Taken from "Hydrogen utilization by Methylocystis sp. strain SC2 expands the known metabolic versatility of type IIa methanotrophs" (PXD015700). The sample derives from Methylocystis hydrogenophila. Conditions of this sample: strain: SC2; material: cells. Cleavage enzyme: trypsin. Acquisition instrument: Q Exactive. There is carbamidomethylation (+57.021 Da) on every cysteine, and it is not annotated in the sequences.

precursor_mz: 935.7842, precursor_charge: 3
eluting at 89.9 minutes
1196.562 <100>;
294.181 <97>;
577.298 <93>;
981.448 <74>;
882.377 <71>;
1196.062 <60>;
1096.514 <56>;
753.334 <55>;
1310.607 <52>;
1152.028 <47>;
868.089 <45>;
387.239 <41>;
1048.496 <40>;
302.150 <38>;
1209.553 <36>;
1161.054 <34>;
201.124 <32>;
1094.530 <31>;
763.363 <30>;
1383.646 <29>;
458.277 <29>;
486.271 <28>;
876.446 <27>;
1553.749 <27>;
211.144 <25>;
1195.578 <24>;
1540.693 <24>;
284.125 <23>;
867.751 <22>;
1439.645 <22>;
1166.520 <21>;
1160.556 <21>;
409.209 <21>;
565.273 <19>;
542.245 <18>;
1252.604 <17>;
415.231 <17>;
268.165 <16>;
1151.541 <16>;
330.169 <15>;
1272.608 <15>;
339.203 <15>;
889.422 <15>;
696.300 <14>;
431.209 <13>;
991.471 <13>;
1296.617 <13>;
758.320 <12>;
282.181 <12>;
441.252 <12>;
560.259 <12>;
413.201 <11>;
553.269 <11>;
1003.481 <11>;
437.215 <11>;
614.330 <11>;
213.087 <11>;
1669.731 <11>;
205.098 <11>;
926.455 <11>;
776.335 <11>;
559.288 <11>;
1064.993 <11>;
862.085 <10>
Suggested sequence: FGPLAQGEVESHGLSTFGDLGEPADFK
Reliability: 99%
Modified residues: none | Formula: C126H185N31O42 | Precursor error: +0.5 ppm | Share of listed intensity explained: 61% | Measured neutral mass: 2804.331 Da
Assignments: 1196.562 (y23++ isotope) | 294.181 (y2) | 577.298 (y5) | 1196.062 (y23++) | 1096.514 (y21++) | 1152.028 (y22-NH3++) | 868.089 (y25+++ isotope) | 387.239 (a4) | 1048.496 (y10) | 302.150 (b3) | 201.124 (int LS) | 763.363 (y7) | 1383.646 (y13) | 458.277 (a5) | 486.271 (b5) | 876.446 (y8) | 1553.749 (y15) | 211.144 (int PL) | 284.125 (int GEP) | 867.751 (y25+++) | 409.209 (y3) | 1252.604 (b12) | 415.231 (b4) | 268.165 (int GPL) | 1151.541 (y22-H2O++) | 339.203 (int GPLA) | 889.422 (y17++) | 991.471 (y9) | 1296.617 (y12) | 282.181 (int PLA) | 1003.481 (y19++) | 614.330 (b6) | 205.098 (b2) | 559.288 (y5-H2O)